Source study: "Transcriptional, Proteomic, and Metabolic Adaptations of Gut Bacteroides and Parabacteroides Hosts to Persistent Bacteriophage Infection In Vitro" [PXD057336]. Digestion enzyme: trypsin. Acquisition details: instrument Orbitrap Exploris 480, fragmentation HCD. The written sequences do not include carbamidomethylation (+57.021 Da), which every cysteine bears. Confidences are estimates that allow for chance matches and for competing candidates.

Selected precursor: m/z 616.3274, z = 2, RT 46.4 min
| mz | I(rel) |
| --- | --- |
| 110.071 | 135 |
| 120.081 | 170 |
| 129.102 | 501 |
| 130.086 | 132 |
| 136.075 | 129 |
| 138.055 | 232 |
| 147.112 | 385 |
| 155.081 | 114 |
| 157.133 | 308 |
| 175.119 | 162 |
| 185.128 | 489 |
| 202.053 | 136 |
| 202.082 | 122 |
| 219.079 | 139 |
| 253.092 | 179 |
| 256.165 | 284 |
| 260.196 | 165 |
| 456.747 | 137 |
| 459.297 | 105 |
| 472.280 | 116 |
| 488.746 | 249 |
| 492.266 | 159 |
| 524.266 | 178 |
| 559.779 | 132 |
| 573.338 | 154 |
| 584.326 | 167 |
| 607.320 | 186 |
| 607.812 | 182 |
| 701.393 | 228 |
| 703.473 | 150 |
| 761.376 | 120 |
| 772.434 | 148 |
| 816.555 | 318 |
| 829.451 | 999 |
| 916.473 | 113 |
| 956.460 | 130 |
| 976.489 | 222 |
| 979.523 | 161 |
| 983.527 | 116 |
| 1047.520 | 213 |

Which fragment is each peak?
129.102  y1-H2O
130.086  y1-NH3
147.112  y1
157.133  a2
185.128  b2
219.079  internal AM(ox)
256.165  b3
260.196  y2
456.747  y9-CH4SO^2
459.297  y4
488.746  y9^2
492.266  y10-CH4SO^2
524.266  y10^2
559.779  y11^2
573.338  y5
584.326  precursor-CH4SO^2
607.320  precursor-H2O^2
607.812  precursor-NH3^2
701.393  y6
772.434  y7
829.451  y8
976.489  y9
983.527  y10-CH4SO
1047.520  y10

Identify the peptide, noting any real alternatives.
LAAM(ox)GAQNAQLK
How sure: 0.99

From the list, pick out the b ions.
b2 and b3.

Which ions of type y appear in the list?
y1, y2, y4, y5, y6, y7, y8, y9, y10 and y11.

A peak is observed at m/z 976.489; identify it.
What appears at m/z 976.489 is y9, namely the last 9 residues (MGAQNAQLK), charge 1+.